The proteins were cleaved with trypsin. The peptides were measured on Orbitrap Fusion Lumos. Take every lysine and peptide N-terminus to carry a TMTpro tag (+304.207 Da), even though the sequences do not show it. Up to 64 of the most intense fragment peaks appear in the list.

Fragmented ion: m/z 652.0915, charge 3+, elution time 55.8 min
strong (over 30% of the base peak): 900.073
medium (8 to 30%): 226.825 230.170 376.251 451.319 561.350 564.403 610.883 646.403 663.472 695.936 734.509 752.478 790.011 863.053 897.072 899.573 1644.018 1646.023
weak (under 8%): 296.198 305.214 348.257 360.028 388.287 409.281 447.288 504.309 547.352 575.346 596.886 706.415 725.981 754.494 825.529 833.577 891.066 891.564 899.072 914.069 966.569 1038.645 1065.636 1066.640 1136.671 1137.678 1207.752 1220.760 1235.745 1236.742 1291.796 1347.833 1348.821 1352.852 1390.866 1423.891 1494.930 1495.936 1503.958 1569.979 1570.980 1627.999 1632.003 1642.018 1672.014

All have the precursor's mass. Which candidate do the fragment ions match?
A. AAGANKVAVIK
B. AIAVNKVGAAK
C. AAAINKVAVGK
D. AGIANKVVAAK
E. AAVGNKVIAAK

Option: A; peptide: AAGANKVAVIK. How many b and y ions does each candidate match? 21 for A, 5 for B, 7 for C, 5 for D and 7 for E.

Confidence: confident
Peaks accounted for:
305.21: cleaved tag
348.26: a1
376.25: b1
447.29: b2
451.32: y1
504.31: b3
547.35: a4
561.35: b6^2+
564.40: y2
575.35: b4
610.88: b7^2+
646.40: b8^2+
663.47: y3
695.94: b9^2+
725.98: y8^2+
734.51: y4
752.48: b10^2+
754.49: y9^2+
790.01: y10^2+
833.58: y5
1220.76: b7
1291.80: b8
1390.87: b9
1503.96: b10